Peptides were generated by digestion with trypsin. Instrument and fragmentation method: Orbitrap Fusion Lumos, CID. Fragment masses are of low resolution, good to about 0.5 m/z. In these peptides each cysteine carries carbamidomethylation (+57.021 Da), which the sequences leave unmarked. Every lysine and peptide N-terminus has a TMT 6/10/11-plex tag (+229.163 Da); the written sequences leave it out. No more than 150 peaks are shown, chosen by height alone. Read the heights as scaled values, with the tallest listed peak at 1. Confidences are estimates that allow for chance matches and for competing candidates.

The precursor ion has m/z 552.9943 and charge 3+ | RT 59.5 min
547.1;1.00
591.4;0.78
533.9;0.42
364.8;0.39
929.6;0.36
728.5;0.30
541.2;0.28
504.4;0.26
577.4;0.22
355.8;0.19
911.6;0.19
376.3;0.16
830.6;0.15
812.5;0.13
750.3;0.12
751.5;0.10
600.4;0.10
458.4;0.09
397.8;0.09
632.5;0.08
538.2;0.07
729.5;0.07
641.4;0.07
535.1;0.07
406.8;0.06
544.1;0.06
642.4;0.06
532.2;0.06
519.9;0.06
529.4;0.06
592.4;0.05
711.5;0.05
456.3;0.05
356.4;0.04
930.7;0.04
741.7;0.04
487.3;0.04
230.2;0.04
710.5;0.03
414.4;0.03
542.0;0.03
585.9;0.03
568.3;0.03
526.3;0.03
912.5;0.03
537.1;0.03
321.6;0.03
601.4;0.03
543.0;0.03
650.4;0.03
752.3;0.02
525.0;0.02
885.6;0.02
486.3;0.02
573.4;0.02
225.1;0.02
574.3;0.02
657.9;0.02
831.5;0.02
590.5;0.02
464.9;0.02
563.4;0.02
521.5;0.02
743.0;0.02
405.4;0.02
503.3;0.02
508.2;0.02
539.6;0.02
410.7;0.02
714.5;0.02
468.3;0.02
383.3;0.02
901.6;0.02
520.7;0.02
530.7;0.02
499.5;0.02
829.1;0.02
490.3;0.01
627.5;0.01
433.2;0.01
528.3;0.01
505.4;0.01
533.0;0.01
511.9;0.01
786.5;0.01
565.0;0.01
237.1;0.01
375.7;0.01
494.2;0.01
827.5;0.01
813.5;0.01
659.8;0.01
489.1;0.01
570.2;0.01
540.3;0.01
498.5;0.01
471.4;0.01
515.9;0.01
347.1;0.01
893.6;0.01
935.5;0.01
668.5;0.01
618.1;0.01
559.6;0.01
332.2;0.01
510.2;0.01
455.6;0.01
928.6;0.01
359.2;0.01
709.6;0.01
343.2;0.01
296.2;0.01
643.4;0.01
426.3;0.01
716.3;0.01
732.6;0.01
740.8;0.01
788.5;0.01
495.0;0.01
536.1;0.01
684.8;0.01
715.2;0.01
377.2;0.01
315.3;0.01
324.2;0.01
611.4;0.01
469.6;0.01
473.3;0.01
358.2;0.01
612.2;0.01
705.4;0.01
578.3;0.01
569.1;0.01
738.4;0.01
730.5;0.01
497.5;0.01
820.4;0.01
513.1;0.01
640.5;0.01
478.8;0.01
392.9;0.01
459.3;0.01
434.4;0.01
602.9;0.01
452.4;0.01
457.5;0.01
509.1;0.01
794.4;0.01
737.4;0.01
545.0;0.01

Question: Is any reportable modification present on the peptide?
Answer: Nope.

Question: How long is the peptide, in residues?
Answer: 11 residues long.

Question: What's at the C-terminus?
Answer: Lysine (K).

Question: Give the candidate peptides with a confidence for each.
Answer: LDALSTVHSQK (0.99)

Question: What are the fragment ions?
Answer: 364.8 is y4++, 376.3 is y1, 377.2 is y1 isotope, 414.4 is y5++, 458.4 is b2, 459.3 is b2 isotope, 464.9 is y6++, 486.3 is y2-H2O, 487.3 is y2-NH3, 504.4 is y2, 505.4 is y2 isotope, 529.4 is b3, 533.9 is b8++, 547.1 is prec-H2O+++, 573.4 is y3-H2O, 577.4 is b9++, 591.4 is y3, 592.4 is y3 isotope, 600.4 is y9++, 632.5 is b10-H2O++, 641.4 is b10++, 657.9 is y10++, 710.5 is y4-H2O, 728.5 is y4, 812.5 is b6-H2O, 813.5 is b6-H2O isotope, 830.6 is b6, 831.5 is b6 isotope, 911.6 is b7-H2O or y6-NH3, 929.6 is b7, 930.7 is b7 isotope

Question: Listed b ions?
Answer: b2, b3, b6, b7, b8, b9 and b10.

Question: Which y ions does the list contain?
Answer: y1, y2, y3, y4, y5, y6, y9 and y10.

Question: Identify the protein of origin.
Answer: Ribosome biogenesis protein BMS1 homolog (BMS1, Q14692), residues 1211 to 1221.

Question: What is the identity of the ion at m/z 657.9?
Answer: m/z 657.9 is assigned as y10++, that is, the last 10 residues (DALSTVHSQK), charge 2+.